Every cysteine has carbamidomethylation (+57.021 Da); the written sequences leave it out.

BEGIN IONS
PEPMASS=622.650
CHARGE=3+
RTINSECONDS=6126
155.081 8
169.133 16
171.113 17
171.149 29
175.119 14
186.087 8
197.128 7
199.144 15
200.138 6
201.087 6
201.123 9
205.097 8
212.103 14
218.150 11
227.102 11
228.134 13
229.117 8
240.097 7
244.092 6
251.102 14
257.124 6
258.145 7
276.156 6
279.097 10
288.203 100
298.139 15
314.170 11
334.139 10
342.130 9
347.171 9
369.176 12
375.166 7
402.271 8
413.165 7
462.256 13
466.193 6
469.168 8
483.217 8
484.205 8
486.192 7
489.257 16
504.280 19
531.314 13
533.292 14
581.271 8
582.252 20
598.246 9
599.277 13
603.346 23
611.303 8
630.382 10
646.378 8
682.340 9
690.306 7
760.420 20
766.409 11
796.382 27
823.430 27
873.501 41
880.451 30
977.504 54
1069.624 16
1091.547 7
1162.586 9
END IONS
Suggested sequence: AVFGESIANPGGYVTDIR - 99%
PTMs: none; Calculated monoisotopic mass: 1864.9319 Da; Intensity explained: 39%; Bonds covered: 11 of 17; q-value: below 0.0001; Protein: O-acetylhomoserine aminocarboxypropyltransferase (SPO1431, Q5LTI3); Protein's organism: Ruegeria pomeroyi; Observed mass: 1864.928 Da
Matched peaks: 171.11 is b2+ | 175.12 is y1+ | 212.10 is int PGG | 288.20 is y2+ | 334.14 is int FGE | 375.17 is int PGGY | 489.26 is y9++ | 504.28 is y4+ | 603.35 is y5+ | 766.41 is y6+ | 823.43 is y7+ | 880.45 is y8+ | 977.50 is y9+ | 1091.55 is y10+ | 1162.59 is y11+
Probable second peptide in the scan: VVDPEAANPVLNLASVEK/3 at m/z 622.34, with 199.14 is b2+ | 276.16 is y2+ | 314.17 is b3+ | 462.26 is y4+ | 533.29 is y5+ | 611.30 is b6+ | 646.38 is y6+ | 682.34 is b7+ | 760.42 is y7+ | 796.38 is b8+ | 873.50 is y8+ | 1069.62 is y10+

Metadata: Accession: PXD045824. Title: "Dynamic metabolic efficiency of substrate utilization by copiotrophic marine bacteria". Species in the dataset: Alteromonas macleodii and Ruegeria pomeroyi DSS-3. The enzyme used for digestion was trypsin. Instrument for these spectra: Orbitrap Fusion.